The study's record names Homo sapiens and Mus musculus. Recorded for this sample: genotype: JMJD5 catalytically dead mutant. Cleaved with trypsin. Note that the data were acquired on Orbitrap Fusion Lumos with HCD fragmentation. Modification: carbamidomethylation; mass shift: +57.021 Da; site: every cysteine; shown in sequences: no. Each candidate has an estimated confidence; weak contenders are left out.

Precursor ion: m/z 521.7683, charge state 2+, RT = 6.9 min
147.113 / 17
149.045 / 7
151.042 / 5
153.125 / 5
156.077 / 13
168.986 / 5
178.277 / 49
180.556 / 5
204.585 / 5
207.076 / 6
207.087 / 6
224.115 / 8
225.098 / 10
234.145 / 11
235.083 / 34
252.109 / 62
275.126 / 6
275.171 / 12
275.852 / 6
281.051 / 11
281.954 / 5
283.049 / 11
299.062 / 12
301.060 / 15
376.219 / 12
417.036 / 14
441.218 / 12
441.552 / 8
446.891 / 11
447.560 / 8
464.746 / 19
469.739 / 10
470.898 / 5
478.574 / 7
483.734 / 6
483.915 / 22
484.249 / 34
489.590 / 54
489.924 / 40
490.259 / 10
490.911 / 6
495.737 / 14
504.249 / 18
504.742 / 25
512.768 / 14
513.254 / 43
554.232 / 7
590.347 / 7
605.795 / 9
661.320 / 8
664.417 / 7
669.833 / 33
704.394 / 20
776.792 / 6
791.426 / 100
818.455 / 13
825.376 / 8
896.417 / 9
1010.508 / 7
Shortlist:
1) NHSNTITGAK | very strong, 99%
PTMs: none; Precursor error: +1.7 ppm; Explained intensity: 37%; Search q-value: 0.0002; Measured neutral mass: 1041.522 Da; Stretches of unproven order: G8-A9
What each peak is:
147.113 / 17 <y1>
149.045 / 7 <unassigned>
151.042 / 5 <unassigned>
153.125 / 5 <unassigned>
156.077 / 13 <unassigned>
168.986 / 5 <unassigned>
178.277 / 49 <unassigned>
180.556 / 5 <unassigned>
204.585 / 5 <unassigned>
207.076 / 6 <unassigned>
207.087 / 6 <unassigned>
224.115 / 8 <a2>
225.098 / 10 <unassigned>
234.145 / 11 <unassigned>
235.083 / 34 <b2-NH3>
252.109 / 62 <b2>
275.126 / 6 <unassigned>
275.171 / 12 <y3>
275.852 / 6 <unassigned>
281.051 / 11 <unassigned>
281.954 / 5 <unassigned>
283.049 / 11 <unassigned>
299.062 / 12 <unassigned>
301.060 / 15 <unassigned>
376.219 / 12 <y4>
417.036 / 14 <unassigned>
441.218 / 12 <unassigned>
441.552 / 8 <unassigned>
446.891 / 11 <unassigned>
447.560 / 8 <unassigned>
464.746 / 19 <y9++>
469.739 / 10 <unassigned>
470.898 / 5 <unassigned>
478.574 / 7 <unassigned>
483.734 / 6 <unassigned>
483.915 / 22 <unassigned>
484.249 / 34 <unassigned>
489.590 / 54 <unassigned>
489.924 / 40 <unassigned>
490.259 / 10 <unassigned>
490.911 / 6 <unassigned>
495.737 / 14 <unassigned>
504.249 / 18 <unassigned>
504.742 / 25 <unassigned>
512.768 / 14 <unassigned>
513.254 / 43 <parent-NH3++>
554.232 / 7 <b5>
590.347 / 7 <y6>
605.795 / 9 <unassigned>
661.320 / 8 <unassigned>
664.417 / 7 <unassigned>
669.833 / 33 <unassigned>
704.394 / 20 <y7>
776.792 / 6 <unassigned>
791.426 / 100 <y8>
818.455 / 13 <unassigned>
825.376 / 8 <unassigned>
896.417 / 9 <b9>
1010.508 / 7 <unassigned>